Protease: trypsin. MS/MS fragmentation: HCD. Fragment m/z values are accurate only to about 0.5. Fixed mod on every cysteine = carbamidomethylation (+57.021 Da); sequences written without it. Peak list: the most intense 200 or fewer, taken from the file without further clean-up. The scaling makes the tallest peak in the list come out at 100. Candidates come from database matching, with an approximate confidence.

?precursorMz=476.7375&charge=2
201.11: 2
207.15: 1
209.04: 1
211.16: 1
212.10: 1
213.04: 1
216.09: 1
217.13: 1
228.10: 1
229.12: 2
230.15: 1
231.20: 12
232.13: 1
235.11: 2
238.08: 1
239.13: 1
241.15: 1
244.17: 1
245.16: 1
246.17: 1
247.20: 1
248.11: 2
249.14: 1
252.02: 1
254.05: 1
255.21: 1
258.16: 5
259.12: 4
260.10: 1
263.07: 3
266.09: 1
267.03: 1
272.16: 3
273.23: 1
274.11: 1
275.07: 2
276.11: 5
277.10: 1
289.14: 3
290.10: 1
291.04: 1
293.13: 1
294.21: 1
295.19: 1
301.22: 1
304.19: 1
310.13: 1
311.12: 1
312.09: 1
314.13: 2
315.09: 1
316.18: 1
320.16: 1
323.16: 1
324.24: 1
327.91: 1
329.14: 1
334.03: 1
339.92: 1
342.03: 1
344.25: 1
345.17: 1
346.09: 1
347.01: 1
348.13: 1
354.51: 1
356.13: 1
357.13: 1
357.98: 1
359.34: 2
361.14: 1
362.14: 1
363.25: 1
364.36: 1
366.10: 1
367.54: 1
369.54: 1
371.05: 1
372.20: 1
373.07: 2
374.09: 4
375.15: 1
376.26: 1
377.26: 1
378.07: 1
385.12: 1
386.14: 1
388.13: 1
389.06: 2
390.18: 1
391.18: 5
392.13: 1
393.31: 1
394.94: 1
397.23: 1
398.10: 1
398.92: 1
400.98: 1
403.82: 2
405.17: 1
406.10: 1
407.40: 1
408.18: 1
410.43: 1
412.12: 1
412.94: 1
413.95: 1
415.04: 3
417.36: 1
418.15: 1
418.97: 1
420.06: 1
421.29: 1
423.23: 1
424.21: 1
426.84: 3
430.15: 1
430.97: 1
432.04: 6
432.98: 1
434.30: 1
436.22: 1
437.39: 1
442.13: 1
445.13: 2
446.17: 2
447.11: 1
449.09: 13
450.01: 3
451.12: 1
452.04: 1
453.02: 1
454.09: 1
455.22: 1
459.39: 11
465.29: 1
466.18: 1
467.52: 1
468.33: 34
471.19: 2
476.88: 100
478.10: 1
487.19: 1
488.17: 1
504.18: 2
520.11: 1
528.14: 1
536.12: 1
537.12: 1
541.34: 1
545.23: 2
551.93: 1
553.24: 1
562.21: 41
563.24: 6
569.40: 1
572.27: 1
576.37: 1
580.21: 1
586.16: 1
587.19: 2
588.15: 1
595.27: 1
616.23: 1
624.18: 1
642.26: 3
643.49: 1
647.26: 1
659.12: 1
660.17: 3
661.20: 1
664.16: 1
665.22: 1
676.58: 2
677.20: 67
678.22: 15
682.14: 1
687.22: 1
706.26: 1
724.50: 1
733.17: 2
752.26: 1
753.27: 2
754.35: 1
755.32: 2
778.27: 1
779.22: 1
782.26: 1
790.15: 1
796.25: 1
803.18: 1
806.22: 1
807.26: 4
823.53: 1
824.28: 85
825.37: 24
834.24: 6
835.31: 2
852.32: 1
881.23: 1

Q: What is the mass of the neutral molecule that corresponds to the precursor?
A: The neutral mass is 951.460 Da, from (m/z − 1.00728) × 2.

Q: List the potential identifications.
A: KFDICNR
Reliability: confident
Competing matches: none

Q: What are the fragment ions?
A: 248.11 a(2); 258.16 b(2)-H2O; 272.16 y(2)-NH3; 276.11 b(2); 289.14 y(2); 373.07 b(3)-H2O; 374.09 b(3)-NH3; 375.15 b(3)-NH3 iso1; 391.18 b(3); 392.13 b(3) iso1; 432.04 y(3)-NH3; 432.98 y(3)-NH3 iso1; 449.09 y(3); 450.01 y(3) iso1; 545.23 y(4)-NH3; 562.21 y(4); 563.24 y(4) iso1; 660.17 y(5)-NH3; 661.20 y(5)-NH3 iso1; 677.20 y(5); 678.22 y(5) iso1; 807.26 y(6)-NH3; 824.28 y(6); 825.37 y(6) iso1